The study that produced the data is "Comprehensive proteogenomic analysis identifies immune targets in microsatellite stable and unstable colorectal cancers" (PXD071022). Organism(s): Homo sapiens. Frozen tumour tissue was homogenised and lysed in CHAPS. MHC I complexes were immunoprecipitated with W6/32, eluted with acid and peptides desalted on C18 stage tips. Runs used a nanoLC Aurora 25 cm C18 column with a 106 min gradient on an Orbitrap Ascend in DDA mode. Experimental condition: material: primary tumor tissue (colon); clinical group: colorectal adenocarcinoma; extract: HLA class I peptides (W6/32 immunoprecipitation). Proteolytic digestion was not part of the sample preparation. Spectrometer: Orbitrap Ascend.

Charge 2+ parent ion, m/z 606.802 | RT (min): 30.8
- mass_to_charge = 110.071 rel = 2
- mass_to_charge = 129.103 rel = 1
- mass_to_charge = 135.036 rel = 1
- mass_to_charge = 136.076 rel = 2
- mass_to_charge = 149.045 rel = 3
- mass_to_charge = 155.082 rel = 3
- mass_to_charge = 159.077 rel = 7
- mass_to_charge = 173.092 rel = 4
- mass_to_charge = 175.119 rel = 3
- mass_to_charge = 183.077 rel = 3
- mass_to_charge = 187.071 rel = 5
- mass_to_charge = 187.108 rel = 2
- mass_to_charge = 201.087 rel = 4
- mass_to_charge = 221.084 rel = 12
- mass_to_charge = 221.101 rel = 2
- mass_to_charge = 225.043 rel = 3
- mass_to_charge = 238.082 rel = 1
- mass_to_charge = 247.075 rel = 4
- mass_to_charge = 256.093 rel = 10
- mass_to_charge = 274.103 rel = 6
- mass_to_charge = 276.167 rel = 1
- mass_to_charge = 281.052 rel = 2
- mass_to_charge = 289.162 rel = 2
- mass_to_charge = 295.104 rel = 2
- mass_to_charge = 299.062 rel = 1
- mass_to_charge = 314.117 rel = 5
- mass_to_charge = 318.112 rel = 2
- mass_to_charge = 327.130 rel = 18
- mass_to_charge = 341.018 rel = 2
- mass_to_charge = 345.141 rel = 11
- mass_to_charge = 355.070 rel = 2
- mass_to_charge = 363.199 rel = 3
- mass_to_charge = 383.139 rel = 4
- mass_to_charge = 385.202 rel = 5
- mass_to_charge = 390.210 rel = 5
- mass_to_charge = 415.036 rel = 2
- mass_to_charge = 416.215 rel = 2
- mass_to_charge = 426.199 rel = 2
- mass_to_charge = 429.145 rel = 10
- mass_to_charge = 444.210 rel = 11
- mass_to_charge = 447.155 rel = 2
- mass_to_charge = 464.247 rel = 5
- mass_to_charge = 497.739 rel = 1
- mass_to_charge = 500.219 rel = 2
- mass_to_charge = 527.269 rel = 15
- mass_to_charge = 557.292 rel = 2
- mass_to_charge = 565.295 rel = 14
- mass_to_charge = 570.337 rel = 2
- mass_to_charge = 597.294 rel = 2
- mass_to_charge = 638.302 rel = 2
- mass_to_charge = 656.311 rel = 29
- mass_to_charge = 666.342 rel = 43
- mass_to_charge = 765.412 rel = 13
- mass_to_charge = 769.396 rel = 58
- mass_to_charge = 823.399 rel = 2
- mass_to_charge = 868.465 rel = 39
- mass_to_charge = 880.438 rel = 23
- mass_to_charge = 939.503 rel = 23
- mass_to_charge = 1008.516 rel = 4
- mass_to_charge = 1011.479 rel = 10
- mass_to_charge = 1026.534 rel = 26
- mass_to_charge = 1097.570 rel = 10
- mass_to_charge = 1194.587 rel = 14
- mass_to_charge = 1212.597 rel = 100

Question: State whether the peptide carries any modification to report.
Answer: No modification to report.

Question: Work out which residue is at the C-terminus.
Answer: Arginine, symbol R.

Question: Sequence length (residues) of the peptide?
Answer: Residue count: 11.

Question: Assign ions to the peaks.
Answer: 175.119 = y1 +R | 289.162 = y2 +N | 390.210 = y3 +T | 527.269 = y4 +H | 656.311 = y5 +E | 769.396 = y6 +I | 385.202 = y6 2+ | 868.465 = y7 +V | 939.503 = y8 +A | 1026.534 = y9 +S | 1097.570 = y10 +A | 187.071 = b2 +DA | 274.103 = b3 +S | 345.141 = b4 +A | 444.210 = b5 +V | 557.292 = b6 +I | 823.399 = b8 +EH | 638.302 = y5-H2O | 1008.516 = y9-H2O | 256.093 = b3-H2O | 327.130 = b4-H2O | 426.199 = b5-H2O | 159.077 = a2 | 416.215 = a5 | 1212.597 = precursor | 110.071 = imm H

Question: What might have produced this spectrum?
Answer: DASAVIEHTNR
Assignment confidence: 0.99
Another precursor seems to contribute: EAMDVTTTSTR/2 at m/z 606.28, with 201.087 = b2 | 276.167 = y2 | 363.199 = y3 | 447.155 = b4 | 464.247 = y4 | 565.295 = y5 | 666.342 = y6 | 765.412 = y7 | 880.438 = y8 | 1011.479 = y9